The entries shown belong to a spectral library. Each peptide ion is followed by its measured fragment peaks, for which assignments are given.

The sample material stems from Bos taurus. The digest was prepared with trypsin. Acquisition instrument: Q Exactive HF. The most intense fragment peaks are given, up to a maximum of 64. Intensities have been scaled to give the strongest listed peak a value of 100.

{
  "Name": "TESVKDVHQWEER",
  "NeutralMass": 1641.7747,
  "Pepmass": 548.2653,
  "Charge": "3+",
  "data": {"129.102": 65, "136.076": 21, "140.071": 30, "147.113": 14, "159.113": [26, "internal SV-CO"], "168.067": 22, "175.119": [52, "y1"], "183.077": 26, "185.058": 9, "185.094": 19, "187.109": [14, "internal SV"], "200.103": 52, "202.083": 71, "203.103": [100, "a2"], "212.959": 14, "212.978": 11, "216.097": 16, "231.098": [68, "b2"], "237.135": [18, "internal VH"], "251.147": 10, "265.119": 11, "300.118": [22, "b3-H2O"], "304.162": [57, "y2"], "318.132": [10, "b3"], "362.171": 23, "365.169": [18, "y5-H2O++"], "372.851": 9, "398.197": 30, "430.230": [23, "internal SVKD"], "442.705": [28, "y6++"], "471.568": [19, "y11+++"], "474.263": 18, "483.239": [9, "y7-H2O++"], "492.239": [27, "y7++"], "503.742": 11, "508.578": 13, "512.760": [14, "b9++"], "535.252": 12, "542.596": [28, "p-NH3+++"], "550.260": 10, "603.308": 17, "605.281": [10, "y9-NH3++"], "613.801": [63, "y9++"], "619.283": [62, "y4"], "642.321": 10, "660.320": [24, "b6"], "663.338": [17, "y10++"], "666.362": 13, "698.336": [26, "y11-NH3++"], "706.850": [80, "y11++"], "707.347": [80, "y11++ isotope"], "730.310": [16, "y5-NH3"], "731.390": 23, "732.362": 29, "747.339": [63, "y5"], "795.381": 52, "884.402": [40, "y6"], "895.413": 82, "983.478": [21, "y7"], "1098.505": [20, "y8"]}
}
Certainty: firm, 99%

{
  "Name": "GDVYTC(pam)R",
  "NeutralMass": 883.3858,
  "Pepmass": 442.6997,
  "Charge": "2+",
  "data": {"62.818": 5, "70.066": 26, "72.081": [100, "Imm-V"], "74.060": [18, "Imm-T"], "84.045": 15, "84.081": 15, "86.097": 37, "87.056": 6, "88.435": 5, "101.071": 13, "102.055": 16, "109.458": 6, "110.071": 27, "116.071": 8, "120.081": 6, "127.050": 8, "129.066": 6, "129.102": 24, "130.086": 7, "136.076": [19, "Imm-Y"], "145.061": [6, "a2"], "147.113": 17, "148.780": 6, "158.093": [7, "y1-NH3"], "173.055": [13, "b2"], "173.128": 18, "175.119": [21, "y1"], "179.433": 5, "183.113": 6, "187.144": 7, "201.123": 7, "212.963": 18, "217.081": 7, "223.155": 12, "235.143": 6, "251.149": 10, "251.851": 5, "272.120": [7, "b3"], "304.162": 5, "349.161": [9, "y2"], "417.245": 6, "425.214": 6, "429.201": 6, "450.214": [29, "y3"], "613.274": [41, "y4"]}
}
Certainty: good, 95%